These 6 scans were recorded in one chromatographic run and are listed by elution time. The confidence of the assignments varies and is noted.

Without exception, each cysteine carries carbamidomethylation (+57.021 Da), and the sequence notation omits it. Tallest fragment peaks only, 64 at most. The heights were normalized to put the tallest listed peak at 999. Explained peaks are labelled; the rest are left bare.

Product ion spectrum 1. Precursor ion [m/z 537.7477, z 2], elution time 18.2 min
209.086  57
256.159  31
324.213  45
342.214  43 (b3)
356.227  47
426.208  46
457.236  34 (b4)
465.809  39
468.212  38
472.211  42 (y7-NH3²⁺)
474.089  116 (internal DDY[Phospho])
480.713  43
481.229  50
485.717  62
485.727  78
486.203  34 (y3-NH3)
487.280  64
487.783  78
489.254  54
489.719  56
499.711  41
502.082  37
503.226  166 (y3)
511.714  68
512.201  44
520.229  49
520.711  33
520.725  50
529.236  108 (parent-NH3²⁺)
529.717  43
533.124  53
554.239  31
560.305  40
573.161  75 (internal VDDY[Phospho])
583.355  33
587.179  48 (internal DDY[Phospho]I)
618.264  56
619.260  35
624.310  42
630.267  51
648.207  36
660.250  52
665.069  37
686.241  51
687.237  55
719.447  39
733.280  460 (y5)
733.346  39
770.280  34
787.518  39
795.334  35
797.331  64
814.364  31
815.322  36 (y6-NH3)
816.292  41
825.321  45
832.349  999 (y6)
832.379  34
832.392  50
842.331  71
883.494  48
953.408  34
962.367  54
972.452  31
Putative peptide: NKVDDY[Phospho]IK
Confidence in the match: 99%
Formula: C44H72N11O18P
Explained intensity: 47%
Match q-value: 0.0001
From protein: NEDD8-conjugating enzyme UBE2F (UBE2F, Q969M7)
Protein positions: 174-181

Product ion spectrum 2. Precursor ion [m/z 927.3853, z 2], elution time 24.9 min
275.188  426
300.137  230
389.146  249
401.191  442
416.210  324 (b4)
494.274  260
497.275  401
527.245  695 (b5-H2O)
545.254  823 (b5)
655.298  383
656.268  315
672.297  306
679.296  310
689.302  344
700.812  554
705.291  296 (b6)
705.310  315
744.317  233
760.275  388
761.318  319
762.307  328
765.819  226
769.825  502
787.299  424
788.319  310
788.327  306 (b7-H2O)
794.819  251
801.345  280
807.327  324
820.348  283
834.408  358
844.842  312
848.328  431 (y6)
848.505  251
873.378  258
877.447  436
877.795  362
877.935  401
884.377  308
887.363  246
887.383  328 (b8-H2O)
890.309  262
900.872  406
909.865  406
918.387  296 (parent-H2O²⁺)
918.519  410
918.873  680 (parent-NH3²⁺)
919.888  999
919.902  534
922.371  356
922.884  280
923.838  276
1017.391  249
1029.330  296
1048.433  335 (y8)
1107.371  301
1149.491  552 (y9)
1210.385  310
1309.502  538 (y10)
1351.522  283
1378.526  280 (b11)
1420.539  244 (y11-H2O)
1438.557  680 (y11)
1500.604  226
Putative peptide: SQTVECTVTY[Phospho]ESDVR
Confidence in the match: 90%
Formula: C72H117N20O33PS
Explained intensity: 29%
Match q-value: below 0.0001
From protein: Mitogen-activated protein kinase kinase kinase 20 (MAP3K20, Q9NYL2)
Protein positions: 507-521

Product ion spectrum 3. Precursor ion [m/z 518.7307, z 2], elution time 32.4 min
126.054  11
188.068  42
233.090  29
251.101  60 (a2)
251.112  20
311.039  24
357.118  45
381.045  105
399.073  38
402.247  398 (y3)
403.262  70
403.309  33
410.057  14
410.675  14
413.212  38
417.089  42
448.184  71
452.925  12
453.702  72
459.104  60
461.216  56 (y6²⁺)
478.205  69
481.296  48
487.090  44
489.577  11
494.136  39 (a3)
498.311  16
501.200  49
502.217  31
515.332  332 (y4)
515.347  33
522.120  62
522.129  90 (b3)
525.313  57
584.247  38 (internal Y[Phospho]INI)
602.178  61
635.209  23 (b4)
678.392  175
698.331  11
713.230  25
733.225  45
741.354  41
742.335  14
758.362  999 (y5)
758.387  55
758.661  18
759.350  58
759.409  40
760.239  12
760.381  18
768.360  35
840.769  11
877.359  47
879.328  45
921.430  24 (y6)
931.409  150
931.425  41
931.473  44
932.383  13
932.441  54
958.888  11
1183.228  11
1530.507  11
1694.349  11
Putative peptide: DYY[Phospho]INIR
Confidence in the match: 85%
Other candidates: DY[Phospho]YINIR (15%)
Localization is not certain.
Formula: C44H66N11O16P
Explained intensity: 48%
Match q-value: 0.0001
From protein: ATP-dependent RNA helicase DHX15 (DHX15, O43143)
Protein positions: 684-690

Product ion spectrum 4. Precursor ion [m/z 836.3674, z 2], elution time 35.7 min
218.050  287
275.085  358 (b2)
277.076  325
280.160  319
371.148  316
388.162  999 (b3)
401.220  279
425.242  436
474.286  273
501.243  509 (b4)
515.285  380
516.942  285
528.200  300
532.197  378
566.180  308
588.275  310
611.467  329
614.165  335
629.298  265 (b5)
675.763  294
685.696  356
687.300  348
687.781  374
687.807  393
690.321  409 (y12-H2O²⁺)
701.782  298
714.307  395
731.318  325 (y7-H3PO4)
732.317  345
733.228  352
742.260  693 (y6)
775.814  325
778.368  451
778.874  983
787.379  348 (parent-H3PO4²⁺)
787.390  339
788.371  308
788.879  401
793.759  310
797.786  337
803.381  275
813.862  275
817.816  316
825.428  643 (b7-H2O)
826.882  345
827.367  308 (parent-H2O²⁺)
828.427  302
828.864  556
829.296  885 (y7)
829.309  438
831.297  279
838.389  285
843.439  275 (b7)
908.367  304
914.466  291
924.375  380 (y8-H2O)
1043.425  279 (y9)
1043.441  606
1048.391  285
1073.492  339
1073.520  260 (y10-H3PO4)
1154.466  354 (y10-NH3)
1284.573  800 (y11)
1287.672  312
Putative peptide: NCILQTLSSPDS[Phospho]EK
Confidence in the match: 55%
Other candidates: NCILQTLSS[Phospho]PDSEK (30%)
Localization is not certain.
From protein: Centrosomal protein kizuna (KIZ, Q2M2Z5)
Protein positions: 428-441

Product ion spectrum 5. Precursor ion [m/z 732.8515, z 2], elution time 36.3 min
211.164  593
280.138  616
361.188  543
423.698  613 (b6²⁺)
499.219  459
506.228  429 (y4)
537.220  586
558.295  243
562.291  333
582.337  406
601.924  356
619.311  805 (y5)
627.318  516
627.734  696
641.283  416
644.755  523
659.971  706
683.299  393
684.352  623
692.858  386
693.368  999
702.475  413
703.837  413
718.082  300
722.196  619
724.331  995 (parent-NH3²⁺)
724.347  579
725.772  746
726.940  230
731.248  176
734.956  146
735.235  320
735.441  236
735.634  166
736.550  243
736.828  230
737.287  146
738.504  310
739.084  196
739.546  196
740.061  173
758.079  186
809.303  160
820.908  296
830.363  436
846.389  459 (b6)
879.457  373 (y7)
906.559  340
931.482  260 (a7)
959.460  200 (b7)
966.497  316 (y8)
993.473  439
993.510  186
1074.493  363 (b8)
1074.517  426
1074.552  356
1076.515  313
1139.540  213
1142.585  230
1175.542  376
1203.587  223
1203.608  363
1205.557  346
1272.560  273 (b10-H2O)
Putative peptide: RVY[Phospho]SLFLDESR
Confidence in the match: 90%
Other candidates: RVYS[Phospho]LFLDESR (10%)
Localization is not certain.
Formula: C62H98N17O22P
Explained intensity: 20%
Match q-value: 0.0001
From protein: RuvB-like 2 (RUVBL2, Q9Y230)
Protein positions: 428-438

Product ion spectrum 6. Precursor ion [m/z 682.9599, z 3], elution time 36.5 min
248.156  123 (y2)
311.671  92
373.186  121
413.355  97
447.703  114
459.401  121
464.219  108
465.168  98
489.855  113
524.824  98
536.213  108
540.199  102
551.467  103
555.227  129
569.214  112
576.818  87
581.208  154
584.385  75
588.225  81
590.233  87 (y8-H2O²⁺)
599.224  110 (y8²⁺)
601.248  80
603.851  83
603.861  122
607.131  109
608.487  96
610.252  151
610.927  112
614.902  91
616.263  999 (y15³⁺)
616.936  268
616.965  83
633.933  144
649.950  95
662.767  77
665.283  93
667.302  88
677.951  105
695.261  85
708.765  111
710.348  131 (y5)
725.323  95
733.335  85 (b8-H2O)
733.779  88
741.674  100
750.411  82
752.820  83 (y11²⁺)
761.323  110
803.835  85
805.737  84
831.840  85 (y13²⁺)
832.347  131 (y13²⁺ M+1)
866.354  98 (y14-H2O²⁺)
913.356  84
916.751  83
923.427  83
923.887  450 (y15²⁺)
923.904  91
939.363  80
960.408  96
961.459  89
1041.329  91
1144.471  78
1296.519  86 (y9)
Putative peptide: EAPSGTHAVEDY[Phospho]WFETK
Confidence in the match: 90%
Formula: C89H124N21O33P
Explained intensity: 32%
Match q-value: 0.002
From protein: Zinc finger protein 485 (ZNF485, Q8NCK3)
Protein positions: 75-91

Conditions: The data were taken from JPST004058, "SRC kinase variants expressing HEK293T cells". Source organism: Homo sapiens. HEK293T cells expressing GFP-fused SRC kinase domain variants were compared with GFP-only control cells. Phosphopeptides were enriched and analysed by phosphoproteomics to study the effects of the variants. Experimental condition: strain: HEK293T; material: cell lysate; extract: TiO2 phosphopeptide enrichment. Digested with trypsin.